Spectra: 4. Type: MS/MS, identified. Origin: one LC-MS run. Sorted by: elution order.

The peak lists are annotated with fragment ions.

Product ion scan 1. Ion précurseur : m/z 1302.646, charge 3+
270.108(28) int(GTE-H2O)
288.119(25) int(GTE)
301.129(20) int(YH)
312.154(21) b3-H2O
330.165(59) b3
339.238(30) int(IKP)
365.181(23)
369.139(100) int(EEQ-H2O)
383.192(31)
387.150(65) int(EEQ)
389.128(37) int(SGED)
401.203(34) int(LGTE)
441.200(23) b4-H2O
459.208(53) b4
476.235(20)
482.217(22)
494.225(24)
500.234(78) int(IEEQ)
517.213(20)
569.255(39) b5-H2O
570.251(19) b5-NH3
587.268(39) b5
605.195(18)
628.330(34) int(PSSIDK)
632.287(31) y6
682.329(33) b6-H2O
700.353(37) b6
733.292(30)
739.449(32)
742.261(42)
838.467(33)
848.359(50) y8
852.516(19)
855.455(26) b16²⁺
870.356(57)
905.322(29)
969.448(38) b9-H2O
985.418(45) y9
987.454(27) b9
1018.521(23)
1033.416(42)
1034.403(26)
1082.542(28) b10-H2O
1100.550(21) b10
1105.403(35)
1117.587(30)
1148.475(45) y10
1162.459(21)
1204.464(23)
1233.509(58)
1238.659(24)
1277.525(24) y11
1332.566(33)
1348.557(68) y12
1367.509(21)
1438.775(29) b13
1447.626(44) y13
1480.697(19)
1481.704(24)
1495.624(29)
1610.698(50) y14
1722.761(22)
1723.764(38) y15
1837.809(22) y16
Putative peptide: SIEEQLGTEIKPIPSSIDKNLYVAEYHSESGEDKP as its M+3 isotope - 0.98
Chemical formula: C171H268N42O62
Bonds covered: 18 of 34

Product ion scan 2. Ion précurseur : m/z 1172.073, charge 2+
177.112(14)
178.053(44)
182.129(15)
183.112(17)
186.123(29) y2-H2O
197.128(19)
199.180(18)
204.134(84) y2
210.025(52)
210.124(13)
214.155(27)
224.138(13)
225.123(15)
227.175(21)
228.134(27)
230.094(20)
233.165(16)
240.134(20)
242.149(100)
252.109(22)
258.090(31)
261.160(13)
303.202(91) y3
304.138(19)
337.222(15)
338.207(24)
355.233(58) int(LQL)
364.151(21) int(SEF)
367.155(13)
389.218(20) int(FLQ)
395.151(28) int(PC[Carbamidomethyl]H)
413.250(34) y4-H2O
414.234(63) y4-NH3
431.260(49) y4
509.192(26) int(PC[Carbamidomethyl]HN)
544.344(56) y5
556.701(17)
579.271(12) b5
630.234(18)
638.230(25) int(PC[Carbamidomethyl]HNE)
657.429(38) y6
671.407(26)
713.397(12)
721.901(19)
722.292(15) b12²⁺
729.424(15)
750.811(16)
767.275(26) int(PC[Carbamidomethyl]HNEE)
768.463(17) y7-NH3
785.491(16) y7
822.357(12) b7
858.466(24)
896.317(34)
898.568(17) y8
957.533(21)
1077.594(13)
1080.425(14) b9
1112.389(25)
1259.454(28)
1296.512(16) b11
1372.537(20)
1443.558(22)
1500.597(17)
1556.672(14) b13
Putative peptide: IAPC[Carbamidomethyl]HNEEESEFLQLLQVGK as its M+2 isotope - 0.99
Chemical formula: C102H161N27O34S
Bonds covered: 11 of 19

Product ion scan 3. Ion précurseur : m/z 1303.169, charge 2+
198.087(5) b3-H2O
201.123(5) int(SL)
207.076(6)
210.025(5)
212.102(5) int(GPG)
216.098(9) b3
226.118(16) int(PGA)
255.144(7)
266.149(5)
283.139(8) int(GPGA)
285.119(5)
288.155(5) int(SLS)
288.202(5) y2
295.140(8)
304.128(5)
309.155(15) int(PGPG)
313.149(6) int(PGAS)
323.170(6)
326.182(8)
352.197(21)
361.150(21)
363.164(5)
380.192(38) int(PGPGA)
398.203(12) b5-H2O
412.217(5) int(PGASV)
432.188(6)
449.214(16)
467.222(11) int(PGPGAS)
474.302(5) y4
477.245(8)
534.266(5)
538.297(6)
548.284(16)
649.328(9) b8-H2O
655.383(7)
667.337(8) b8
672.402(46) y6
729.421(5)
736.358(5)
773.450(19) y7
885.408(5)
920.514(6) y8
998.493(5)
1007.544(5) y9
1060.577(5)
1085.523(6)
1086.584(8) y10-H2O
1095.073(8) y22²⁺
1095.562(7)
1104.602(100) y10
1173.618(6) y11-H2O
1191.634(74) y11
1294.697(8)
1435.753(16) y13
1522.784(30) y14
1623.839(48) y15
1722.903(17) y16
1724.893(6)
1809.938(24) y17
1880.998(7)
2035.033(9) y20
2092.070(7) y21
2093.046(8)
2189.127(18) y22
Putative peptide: GASLSPGPGASVTSMLSPSFTPTSVIR as its M+1 isotope - 0.99
Chemical formula: C113H186N30O38S
Bonds covered: 18 of 26

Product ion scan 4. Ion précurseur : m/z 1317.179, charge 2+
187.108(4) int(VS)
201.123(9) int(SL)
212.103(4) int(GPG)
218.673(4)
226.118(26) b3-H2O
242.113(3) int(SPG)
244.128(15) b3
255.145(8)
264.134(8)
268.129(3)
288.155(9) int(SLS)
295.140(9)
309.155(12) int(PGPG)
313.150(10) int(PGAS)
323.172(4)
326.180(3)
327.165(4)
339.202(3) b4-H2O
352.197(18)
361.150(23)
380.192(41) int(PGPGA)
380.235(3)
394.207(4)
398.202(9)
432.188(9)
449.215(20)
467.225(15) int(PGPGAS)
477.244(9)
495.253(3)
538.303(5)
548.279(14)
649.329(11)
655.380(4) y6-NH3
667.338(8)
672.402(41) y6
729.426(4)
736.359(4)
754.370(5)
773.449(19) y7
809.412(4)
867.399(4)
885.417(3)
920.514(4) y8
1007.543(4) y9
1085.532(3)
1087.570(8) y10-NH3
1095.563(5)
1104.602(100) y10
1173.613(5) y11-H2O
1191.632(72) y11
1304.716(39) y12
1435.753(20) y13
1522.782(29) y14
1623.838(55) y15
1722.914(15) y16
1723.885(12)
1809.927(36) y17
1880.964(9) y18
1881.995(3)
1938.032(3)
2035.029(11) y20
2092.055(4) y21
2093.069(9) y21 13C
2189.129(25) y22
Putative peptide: GVSLSPGPGASVTSMLSPSFTPTSVIR as its M+1 isotope - 0.99
Chemical formula: C115H190N30O38S
Bonds covered: 17 of 26

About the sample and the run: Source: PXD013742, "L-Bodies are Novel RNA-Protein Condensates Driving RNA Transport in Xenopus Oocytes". Derived from Xenopus laevis. Formaldehyde cross-linked oocyte lysate, Sephacryl S400 size-exclusion, immunoprecipitation of void fractions, tryptic digestion, C18 Sep-Pak desalting; 90 min reversed-phase C18 gradient on Agilent 1200 HPLC with Q Exactive Plus. The sample: material: oocyte lysate, cross-linked, size-exclusion void-volume fractions; time: stage II oocyte. Digest: trypsin.